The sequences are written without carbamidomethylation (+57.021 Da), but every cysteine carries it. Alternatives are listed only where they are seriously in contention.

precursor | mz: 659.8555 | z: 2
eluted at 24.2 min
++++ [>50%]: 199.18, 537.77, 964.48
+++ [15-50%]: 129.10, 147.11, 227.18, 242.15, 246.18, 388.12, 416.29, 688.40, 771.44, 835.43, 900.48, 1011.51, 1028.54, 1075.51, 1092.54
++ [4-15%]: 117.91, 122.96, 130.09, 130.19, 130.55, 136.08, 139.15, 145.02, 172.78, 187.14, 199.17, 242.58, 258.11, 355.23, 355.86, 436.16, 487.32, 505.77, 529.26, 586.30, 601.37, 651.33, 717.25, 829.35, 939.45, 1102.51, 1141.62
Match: IIQEM[Oxidation]SNAGIVK (prob. 0.99)
Mods: oxidation on M5; Calculated monoisotopic mass: 1317.6962 Da; Matched intensity: 76%; Backbone bonds with an ion: 9 of 11; From protein: Transcriptional regulator, MarR family (Fjoh_4320, A5FBT9); Observed mass: 1317.696 Da
Annotated peaks:
y1-H2O	129.10
y1-NH3	130.09
y1	147.11
a2	199.18
b2	227.18
IQ internal	242.15
y2	246.18
QE internal	258.11
b3	355.23
y4	416.29
y5	487.32
y10-H2O(2+)	537.77
y6	601.37
y7	688.40
y8-CH4SO	771.44
y8	835.43
y9-CH4SO	900.48
y9	964.48
y10-CH4SO	1028.54
y10-NH3	1075.51
y10	1092.54
y11-CH4SO	1141.62

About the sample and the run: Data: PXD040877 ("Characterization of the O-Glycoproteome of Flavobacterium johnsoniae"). Sample species: Flavobacterium johnsoniae UW101. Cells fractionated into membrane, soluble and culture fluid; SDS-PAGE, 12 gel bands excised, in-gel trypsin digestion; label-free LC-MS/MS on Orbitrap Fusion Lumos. Sample details: strain: UW101; extract: SDS-PAGE gel bands, trypsin digest. Proteolysis was carried out with trypsin. Acquisition instrument: Orbitrap Fusion Lumos.